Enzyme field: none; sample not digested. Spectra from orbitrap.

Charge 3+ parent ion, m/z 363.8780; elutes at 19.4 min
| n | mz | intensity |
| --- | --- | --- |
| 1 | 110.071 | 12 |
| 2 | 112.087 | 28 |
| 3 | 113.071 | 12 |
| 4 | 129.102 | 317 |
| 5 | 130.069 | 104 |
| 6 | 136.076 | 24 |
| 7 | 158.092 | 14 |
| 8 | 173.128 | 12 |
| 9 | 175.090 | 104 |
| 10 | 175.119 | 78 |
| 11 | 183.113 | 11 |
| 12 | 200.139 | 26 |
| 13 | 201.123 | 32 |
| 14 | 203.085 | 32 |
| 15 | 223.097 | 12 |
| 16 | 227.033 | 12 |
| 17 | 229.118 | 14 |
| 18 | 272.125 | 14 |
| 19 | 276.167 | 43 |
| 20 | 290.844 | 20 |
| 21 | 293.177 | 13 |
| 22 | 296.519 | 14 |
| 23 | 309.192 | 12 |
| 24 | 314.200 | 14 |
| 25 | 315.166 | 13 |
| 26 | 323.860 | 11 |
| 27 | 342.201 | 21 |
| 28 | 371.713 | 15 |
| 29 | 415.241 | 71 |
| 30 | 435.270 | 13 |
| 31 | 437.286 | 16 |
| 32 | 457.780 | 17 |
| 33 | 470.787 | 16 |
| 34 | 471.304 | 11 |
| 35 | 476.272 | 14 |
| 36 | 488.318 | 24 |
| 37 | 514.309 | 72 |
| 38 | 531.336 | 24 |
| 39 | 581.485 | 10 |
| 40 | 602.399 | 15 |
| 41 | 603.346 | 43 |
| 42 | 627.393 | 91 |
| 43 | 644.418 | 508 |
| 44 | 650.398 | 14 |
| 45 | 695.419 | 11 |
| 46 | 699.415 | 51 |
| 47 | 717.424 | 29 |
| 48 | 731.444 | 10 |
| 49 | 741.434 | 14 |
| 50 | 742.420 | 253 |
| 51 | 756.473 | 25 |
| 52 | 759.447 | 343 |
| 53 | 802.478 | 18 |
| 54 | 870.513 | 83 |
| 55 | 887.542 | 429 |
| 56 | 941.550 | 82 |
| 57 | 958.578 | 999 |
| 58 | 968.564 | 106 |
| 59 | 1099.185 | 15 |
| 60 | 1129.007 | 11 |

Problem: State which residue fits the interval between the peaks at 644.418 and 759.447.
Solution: gap=115.029; residue=aspartate (D); residue mass=115.027

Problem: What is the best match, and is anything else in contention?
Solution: MAKDLVRTR (near certain, 99%)

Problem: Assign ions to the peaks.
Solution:
175.119 y1
276.167 y2
531.336 y4
644.418 y5
759.447 y6
887.542 y7
296.519 y7+++
958.578 y8
203.085 b2
158.092 y1-NH3
415.241 y3-NH3
514.309 y4-NH3
627.393 y5-NH3
314.200 y5-NH3++
741.434 y6-H2O
742.420 y6-NH3
371.713 y6-NH3++
870.513 y7-NH3
435.270 y7-H2O++
941.550 y8-NH3
470.787 y8-H2O++
175.090 a2
200.139 AK internal
201.123 DL-CO internal
229.118 DL internal
315.166 AKD internal
112.087 imm(R-NH3)